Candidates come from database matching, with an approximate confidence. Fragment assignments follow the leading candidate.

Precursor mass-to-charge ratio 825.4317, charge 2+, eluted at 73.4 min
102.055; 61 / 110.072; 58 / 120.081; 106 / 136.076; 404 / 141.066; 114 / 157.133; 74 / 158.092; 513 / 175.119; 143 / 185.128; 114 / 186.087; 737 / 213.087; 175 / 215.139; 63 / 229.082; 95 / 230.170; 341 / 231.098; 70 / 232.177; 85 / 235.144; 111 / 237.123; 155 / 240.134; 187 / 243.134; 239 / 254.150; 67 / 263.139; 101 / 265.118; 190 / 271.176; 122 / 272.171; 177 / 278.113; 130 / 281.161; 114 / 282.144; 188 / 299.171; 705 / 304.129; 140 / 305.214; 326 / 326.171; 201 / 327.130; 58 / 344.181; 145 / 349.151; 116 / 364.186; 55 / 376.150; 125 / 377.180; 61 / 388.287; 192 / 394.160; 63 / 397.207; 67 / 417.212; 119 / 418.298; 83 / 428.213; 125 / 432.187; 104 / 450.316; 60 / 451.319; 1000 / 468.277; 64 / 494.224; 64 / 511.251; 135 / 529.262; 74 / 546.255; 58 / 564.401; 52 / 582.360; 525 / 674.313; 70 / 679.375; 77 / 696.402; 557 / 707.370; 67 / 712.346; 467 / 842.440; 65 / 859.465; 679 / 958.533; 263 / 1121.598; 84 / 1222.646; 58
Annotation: {"451.319": "y1", "582.360": "y2", "696.402": "y3", "859.465": "y4", "958.533": "y5", "1121.598": "y6", "1222.646": "y7", "186.087": "b2", "299.171": "b3", "428.213": "b4", "529.262": "b5", "679.375": "y3-NH3", "842.440": "y4-NH3", "281.161": "b3-H2O", "282.144": "b3-NH3", "511.251": "b5-H2O", "674.313": "b6-H2O", "158.092": "a2", "271.176": "a3", "157.133": "int AL-CO", "185.128": "int AL", "213.087": "int ET-H2O", "215.139": "int LE-CO", "231.098": "int ET", "235.144": "int YV-CO", "237.123": "int TY-CO", "243.134": "int LE", "263.139": "int YV", "265.118": "int TY", "278.113": "int YN", "326.171": "int LET-H2O", "344.181": "int LET", "364.186": "int TYV", "376.150": "int ETY-H2O", "377.180": "int VYN", "394.160": "int ETY", "102.055": "E immonium", "136.076": "Y immonium", "305.214": "cleaved tag"}
Peptide call: NALETYVYNMK[+304.2071] [0.99]
Calculated mass: 1648.8455 Da | Bonds covered: 9 of 10 | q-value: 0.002 | Neutral mass: 1648.849 Da

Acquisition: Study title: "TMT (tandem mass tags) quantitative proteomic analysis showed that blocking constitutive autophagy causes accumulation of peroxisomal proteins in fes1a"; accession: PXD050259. organism=Arabidopsis thaliana. Recorded for this sample: material: seedlings; medium: MS solid medium. The protease here was trypsin. MS2 spectra: HCD, acquired on Q Exactive HF.